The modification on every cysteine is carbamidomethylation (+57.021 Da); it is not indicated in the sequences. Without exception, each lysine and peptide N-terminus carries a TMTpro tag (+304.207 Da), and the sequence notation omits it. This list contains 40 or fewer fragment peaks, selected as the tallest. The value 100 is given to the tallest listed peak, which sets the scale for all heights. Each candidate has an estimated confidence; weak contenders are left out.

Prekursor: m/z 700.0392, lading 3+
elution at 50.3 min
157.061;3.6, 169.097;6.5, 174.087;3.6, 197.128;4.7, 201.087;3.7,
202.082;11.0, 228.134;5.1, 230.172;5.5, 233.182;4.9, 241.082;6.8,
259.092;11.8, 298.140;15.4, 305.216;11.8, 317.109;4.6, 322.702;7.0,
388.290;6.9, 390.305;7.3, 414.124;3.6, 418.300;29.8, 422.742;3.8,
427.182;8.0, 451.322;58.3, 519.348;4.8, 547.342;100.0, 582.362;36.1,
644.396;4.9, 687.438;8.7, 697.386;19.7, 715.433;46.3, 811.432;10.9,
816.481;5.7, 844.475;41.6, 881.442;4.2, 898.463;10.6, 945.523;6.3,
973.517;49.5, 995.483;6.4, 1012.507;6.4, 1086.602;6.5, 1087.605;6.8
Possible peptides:
* IEPAEELNSNDMK	0.99
PTMs: only the fixed ones
Chemical formula: C77[13C]14H150N18[15N]4O31S
Theoretical neutral mass: 2097.0909 Da
Precursor error: +2.3 ppm
Explained intensity: 93%
Backbone bonds with an ion: 12 of 12
From protein: Proliferation marker protein Ki-67 (MKI67, P46013)
Protein positions: 3059-3071
Observed mass: 2097.096 Da
Order not shown by the fragments: none
Annotation:
m/z 169.097: internal PA
m/z 174.087: internal NS-CO
m/z 201.087: internal AE
m/z 202.082: internal NS
m/z 228.134: internal LN
m/z 241.082: internal EE-H2O
m/z 259.092: internal EE
m/z 298.140: internal EPA
m/z 305.216: whole tag
m/z 317.109: internal SND
m/z 390.305: a(1)
m/z 418.300: b(1)
m/z 427.182: internal EPAE
m/z 451.322: y(1)
m/z 519.348: a(2)
m/z 547.342: b(2)
m/z 582.362: y(2)
m/z 644.396: b(3)
m/z 687.438: a(4)
m/z 697.386: y(3)
m/z 715.433: b(4)
m/z 811.432: y(4)
m/z 816.481: a(5)
m/z 844.475: b(5)
m/z 881.442: y(5)-NH3
m/z 898.463: y(5)
m/z 945.523: a(6)
m/z 973.517: b(6)
m/z 995.483: y(6)-NH3
m/z 1012.507: y(6)
m/z 1086.602: b(7)
m/z 1087.605: b(7) iso1

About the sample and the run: The sample derives from Homo sapiens. Sample details: material: cells. The digest was prepared with trypsin. Fragment ions were generated by HCD.